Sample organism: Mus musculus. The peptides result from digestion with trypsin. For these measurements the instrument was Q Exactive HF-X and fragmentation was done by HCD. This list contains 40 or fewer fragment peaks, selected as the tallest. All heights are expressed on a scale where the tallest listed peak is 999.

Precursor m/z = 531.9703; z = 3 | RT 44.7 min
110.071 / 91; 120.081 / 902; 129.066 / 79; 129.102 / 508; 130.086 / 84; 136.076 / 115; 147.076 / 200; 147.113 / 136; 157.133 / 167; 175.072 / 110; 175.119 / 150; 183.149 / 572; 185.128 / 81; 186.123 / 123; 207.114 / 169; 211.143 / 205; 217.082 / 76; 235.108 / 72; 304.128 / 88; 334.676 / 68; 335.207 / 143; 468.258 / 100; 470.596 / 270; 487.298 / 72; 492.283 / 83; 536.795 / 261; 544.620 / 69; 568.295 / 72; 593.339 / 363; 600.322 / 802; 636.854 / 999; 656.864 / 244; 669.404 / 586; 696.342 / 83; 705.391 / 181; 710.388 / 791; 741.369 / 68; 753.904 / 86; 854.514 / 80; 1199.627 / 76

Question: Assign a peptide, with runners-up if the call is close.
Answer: LAPISEEGKPQLVGR (99%)

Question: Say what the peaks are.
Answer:
ion	m/z
a2	157.133
y1	175.119
b2	185.128
y6^2	335.207
y13^3	470.596
y9^2	492.283
y11^2	600.322
y12^2	656.864
y6	669.404
y13^2	705.391
b14^2	710.388
y8	854.514
y11	1199.627